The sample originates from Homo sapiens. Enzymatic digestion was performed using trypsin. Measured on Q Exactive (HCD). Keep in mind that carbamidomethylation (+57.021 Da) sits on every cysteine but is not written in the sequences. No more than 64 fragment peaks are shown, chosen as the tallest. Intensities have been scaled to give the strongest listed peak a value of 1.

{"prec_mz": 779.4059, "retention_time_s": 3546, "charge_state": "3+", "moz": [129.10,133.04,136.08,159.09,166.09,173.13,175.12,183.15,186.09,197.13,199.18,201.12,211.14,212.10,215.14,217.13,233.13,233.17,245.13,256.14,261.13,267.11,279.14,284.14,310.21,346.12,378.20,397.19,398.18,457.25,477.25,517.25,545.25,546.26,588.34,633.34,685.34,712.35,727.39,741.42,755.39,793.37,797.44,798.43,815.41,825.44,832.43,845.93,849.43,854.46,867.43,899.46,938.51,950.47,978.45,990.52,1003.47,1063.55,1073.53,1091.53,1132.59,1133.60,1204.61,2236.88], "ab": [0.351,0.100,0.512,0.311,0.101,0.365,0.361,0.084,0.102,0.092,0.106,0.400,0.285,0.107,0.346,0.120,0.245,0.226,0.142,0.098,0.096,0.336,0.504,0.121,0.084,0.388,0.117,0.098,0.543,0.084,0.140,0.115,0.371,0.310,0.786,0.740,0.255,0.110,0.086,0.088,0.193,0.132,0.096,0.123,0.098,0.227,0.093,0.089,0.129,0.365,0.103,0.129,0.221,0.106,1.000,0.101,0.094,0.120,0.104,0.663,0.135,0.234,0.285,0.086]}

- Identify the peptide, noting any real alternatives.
  1) HEPIGVCGQIIPWNFPLVM(+15.99)L - high

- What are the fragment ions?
  133.04 [C(cam) immonium], 159.09 [W immonium], 215.14 [y2-CH4SO], 261.13 [y2-H2O], 267.11 [b2], 279.14 [y2], 310.21 [internal PLV], 346.12 [internal CGQ], 378.20 [y3], 397.19 [b7^2], 398.18 [internal PWN], 457.25 [internal PLVM(+15.99)], 477.25 [b4], 545.25 [internal PWNF], 546.26 [b10^2], 588.34 [y5], 633.34 [b6], 755.39 [internal PWNFPL], 793.37 [b7], 832.43 [y7-NH3], 978.45 [b9], 1073.53 [b10-H2O], 1091.53 [b10], 1132.59 [y9], 1204.61 [b11]

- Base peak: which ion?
  Ion: b9. m/z: 978.45. Corresponds to the first 9 residues (HEPIGVCGQ), charge 1+.

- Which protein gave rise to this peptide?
  Aldehyde dehydrogenase 1A1 (ALDH1A1, P00352), residues 157 to 176.

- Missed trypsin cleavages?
  Zero missed sites.